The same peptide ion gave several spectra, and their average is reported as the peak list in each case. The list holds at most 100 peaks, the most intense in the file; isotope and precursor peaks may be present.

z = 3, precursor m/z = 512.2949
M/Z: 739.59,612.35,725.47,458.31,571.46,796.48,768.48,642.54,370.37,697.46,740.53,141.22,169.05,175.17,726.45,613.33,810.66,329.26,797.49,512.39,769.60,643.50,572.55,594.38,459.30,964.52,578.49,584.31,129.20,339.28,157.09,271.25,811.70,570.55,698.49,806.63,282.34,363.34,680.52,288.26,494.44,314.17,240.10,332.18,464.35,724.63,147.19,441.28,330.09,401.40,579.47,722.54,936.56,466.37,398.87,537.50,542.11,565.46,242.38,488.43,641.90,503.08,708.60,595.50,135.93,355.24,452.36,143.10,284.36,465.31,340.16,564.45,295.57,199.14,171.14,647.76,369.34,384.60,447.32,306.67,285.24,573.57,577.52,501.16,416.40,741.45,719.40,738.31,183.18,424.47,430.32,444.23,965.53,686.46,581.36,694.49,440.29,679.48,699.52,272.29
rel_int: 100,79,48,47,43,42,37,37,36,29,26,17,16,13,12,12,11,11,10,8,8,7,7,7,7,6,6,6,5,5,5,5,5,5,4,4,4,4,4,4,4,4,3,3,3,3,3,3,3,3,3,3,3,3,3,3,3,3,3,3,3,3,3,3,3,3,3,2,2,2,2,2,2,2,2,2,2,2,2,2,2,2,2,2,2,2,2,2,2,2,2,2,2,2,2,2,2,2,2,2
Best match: RGDEPGLAPALGLLR, 99%
Modified residues: none; Chemical formula: C67H115N21O20; Intensity explained: 69%; Backbone bonds with an ion: 10 of 14; Order taken from the database: R1-D3, P5-G6, L11-G12
Peaks accounted for:
| m/z | ion |
|---|---|
| 129.20 | a1 |
| 175.17 | y1 |
| 288.26 | y2 |
| 329.26 | b3 |
| 370.37 | y7 2+ |
| 401.40 | y3 |
| 458.31 | b4 |
| 459.30 | b4 isotope |
| 571.46 | y5 |
| 572.55 | y5 isotope |
| 594.38 | b6-H2O |
| 595.50 | b6-H2O isotope |
| 612.35 | b6 |
| 613.33 | b6 isotope |
| 642.54 | y6 |
| 643.50 | y6 isotope |
| 697.46 | a7 |
| 725.47 | b7 |
| 726.45 | b7 isotope |
| 739.59 | y7 |
| 740.53 | y7 isotope |
| 796.48 | b8 |
| 797.49 | b8 isotope |
| 810.66 | y8 |
| 811.70 | y8 isotope |
| 964.52 | b10 |
| 965.53 | b10 isotope |

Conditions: This one is from Zea mays. Fragmented using HCD. Low-resolution MS/MS; allow 0.5 m/z on fragment masses.